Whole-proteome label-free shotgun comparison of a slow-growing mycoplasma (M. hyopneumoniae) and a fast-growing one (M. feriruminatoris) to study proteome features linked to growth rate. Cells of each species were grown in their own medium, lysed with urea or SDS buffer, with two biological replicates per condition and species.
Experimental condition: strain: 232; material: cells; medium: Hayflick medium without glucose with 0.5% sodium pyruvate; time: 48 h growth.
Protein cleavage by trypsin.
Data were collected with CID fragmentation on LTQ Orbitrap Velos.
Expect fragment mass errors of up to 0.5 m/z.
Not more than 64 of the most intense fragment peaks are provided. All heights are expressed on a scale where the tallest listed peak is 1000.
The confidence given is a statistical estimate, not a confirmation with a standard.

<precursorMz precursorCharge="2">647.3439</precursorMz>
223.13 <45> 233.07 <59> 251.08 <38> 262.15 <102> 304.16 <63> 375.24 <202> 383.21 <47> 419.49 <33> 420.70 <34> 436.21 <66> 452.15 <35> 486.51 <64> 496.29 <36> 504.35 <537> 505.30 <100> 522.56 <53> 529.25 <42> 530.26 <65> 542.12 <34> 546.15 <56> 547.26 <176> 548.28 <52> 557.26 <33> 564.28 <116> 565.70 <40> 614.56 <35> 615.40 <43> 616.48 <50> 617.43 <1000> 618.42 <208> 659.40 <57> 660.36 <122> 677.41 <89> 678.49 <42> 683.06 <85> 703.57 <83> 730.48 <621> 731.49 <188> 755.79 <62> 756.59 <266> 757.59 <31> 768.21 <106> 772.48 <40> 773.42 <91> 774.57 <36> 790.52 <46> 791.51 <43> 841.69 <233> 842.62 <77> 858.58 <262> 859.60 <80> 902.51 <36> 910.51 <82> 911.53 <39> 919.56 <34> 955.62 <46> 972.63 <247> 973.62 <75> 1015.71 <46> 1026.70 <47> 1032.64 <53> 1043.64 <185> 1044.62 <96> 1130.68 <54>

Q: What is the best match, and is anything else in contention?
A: YSANQILELSR
Estimated probability: 99%

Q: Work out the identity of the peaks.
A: 223.13 a_2, 233.07 b_2-H2O, 251.08 b_2, 262.15 y_2, 304.16 b_3-H2O, 375.24 y_3, 436.21 b_4, 504.35 y_4, 505.30 y_4 M+1, 547.26 b_5-NH3, 548.28 b_5-NH3 M+1, 564.28 b_5, 617.43 y_5, 618.42 y_5 M+1, 659.40 b_6-H2O, 660.36 b_6-NH3, 677.41 b_6, 678.49 b_6 M+1, 730.48 y_6, 731.49 y_6 M+1, 772.48 b_7-H2O, 773.42 b_7-NH3, 774.57 b_7-NH3 M+1, 790.52 b_7, 858.58 y_7, 859.60 y_7 M+1, 902.51 b_8-NH3, 919.56 b_8, 955.62 y_8-NH3, 972.63 y_8, 973.62 y_8 M+1, 1026.70 y_9-NH3, 1032.64 b_9, 1043.64 y_9, 1044.62 y_9 M+1, 1130.68 y_10

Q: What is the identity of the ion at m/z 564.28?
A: What appears at m/z 564.28 is b_5, namely the first 5 residues (YSANQ), charge 1+.

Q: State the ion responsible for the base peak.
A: The identity of the m/z 617.43 peak is y_5: the last 5 residues (LELSR), charge 1+.

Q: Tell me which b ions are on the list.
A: b2, b4, b5, b6, b7, b8 and b9.